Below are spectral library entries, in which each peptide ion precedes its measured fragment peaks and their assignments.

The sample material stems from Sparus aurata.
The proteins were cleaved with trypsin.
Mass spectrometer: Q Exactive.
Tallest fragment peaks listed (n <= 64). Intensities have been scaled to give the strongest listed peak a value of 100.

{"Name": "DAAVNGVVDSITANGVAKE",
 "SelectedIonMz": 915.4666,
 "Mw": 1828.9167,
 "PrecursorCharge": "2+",
 "mz_values": [258.107, 187.070, 1203.615, 129.102, 1104.545, 1473.742, 244.164, 789.406, 271.138, 200.138, 511.213, 347.190, 1359.706, 357.174, 159.076, 213.086, 1246.598, 617.325, 528.239, 688.360, 627.307, 287.134, 503.281, 1153.652, 172.071, 276.154, 1404.640, 242.149, 136.075, 175.118, 171.112, 325.185, 329.181, 989.519, 610.281, 312.154, 147.112, 442.025, 197.127, 296.195, 269.123, 1302.679, 623.800, 342.176, 155.081, 144.335, 130.085, 228.133, 746.406, 963.502, 216.097, 183.112, 1301.649, 1164.634, 173.092, 1186.589, 901.479, 196.454, 703.332, 1071.587, 400.218, 1152.648, 1768.124, 659.358],
 "intensity_values": [100, 58, 58, 38, 32, 28, 28, 27, 24, 21, 20, 20, 18, 17, 15, 15, 14, 14, 13, 13, 13, 12, 12, 12, 12, 11, 11, 11, 11, 11, 11, 11, 11, 10, 10, 10, 10, 9, 9, 9, 9, 9, 9, 9, 9, 8, 8, 8, 7, 7, 7, 7, 7, 7, 7, 7, 7, 7, 7, 7, 6, 6, 6, 6],
 "ion": ["b3", "b2", "y12", "", "y11", "y15", "", "y8", "int(VNG)", "int(AK)", "b6-NH3", "y3", "y14", "b4", "a2", "", "", "y6", "b6", "y7", "b7", "int(TAN)", "y5", "", "int(NG)", "y2", "", "int(AAV)", "", "", "int(AV)", "", "y3-H2O", "y10", "b7-NH3", "", "", "", "", "", "int(TAN-H2O)", "y13", "", "int(AVNG)", "int(TA-H2O)", "", "", "int(GVA)", "", "", "", "", "", "", "int(TA)", "y12-NH3", "", "", "", "", "int(ITAN)", "", "", ""]}
Match confidence: 0.99